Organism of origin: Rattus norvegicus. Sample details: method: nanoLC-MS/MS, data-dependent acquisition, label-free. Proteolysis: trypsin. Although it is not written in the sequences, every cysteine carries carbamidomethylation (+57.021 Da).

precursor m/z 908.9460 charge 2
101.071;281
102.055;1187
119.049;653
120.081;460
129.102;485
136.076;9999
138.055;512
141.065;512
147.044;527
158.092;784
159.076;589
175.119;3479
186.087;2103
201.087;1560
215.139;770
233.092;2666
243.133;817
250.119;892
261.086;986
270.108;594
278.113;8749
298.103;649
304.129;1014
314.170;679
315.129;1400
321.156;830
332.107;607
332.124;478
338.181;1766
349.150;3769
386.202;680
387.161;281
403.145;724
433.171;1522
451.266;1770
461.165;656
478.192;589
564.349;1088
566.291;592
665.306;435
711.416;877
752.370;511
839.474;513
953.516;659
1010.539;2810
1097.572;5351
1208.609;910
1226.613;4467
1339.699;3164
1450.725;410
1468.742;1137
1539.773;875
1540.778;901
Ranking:
1. YNAELESGNQFLLYR - 99%
Formula: C82H121N21O26; Calculated monoisotopic mass: 1815.8792 Da; Precursor error: -0.9 ppm; Cleavages seen: 13 of 14; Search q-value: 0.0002; Precursor neutral mass: 1815.877 Da; Residues the ladder does not order: Y1-N2
Peak identities:
136.076	imm Y
278.113	b2
1097.572	y9
1226.613	y10
349.150	b3
175.119	y1
1339.699	y11
1010.539	y8
186.087	internal-NA
451.266	y3
338.181	y2
201.087	internal-AE
315.129	internal-NAE
102.055	imm E
1468.742	y12
564.349	y4
261.086	b2-17
1208.609	y10-18
1540.778	y13 iso1
250.119	a2
711.416	y5
1539.773	y13
321.156	a3
243.133	internal-EL
158.092	y1-17
215.139	internal-EL-28
314.170	internal-AEL
953.516	y7
461.165	b4-17
478.192	b4
839.474	y6
332.124	b3-17
120.081	imm F
1450.725	y12-18
387.161	internal-SGNQ
101.071	imm Q